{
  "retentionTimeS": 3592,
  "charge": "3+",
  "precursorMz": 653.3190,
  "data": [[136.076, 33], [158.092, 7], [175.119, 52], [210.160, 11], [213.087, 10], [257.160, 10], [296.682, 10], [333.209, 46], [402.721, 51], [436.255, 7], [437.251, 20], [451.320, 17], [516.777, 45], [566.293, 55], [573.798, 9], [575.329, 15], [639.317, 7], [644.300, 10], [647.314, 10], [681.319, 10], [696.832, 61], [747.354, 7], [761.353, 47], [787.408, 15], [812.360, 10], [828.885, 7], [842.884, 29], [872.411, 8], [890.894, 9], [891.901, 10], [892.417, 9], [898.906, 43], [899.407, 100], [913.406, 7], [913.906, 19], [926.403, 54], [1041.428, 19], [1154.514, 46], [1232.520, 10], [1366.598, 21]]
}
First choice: (+304.21)-MRPDIDNMDEYVR (confident, 99%)
Mods: a TMTpro tag on the N-terminus | Formula: C76[13C]7H133N21[15N]2O27S2 | Monoisotopic mass: 1956.9358 Da | Precursor mass error: -0.3 ppm | Bonds covered: 11 of 12 | Organism: Mus musculus | Observed mass: 1956.935 Da | Peptide ends: one end was not made by the enzyme | Residues the ladder does not order: P3-D4
Fragment ions:
- Imm-Y, 136.08
- y1-NH3, 158.09
- y1, 175.12
- internal-PD, 213.09
- y2-NH3, 257.16
- b2^2+, 296.68
- b4^2+, 402.72
- b1, 436.26
- y3, 437.25
- b6^2+, 516.78
- y4, 566.29
- b7^2+, 573.80
- b2-NH3, 575.33
- b8^2+, 639.32
- p-H2O^3+, 647.31
- y5, 681.32
- b9^2+, 696.83
- b10^2+, 761.35
- b4-NH3, 787.41
- y6, 812.36
- b11^2+, 842.88
- b12^2+, 892.42
- y7, 926.40
- y8, 1041.43
- y9, 1154.51
- y11, 1366.60

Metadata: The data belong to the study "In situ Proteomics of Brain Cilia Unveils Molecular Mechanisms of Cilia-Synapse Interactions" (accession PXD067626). Sample species: Mus musculus. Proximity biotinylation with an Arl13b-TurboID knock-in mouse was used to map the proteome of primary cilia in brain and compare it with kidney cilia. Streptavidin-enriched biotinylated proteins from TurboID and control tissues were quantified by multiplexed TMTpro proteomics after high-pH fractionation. Sample details: extract: streptavidin-enriched biotinylated proteins; fraction: fraction 3. Protease: trypsin. Fragment ions were generated by HCD.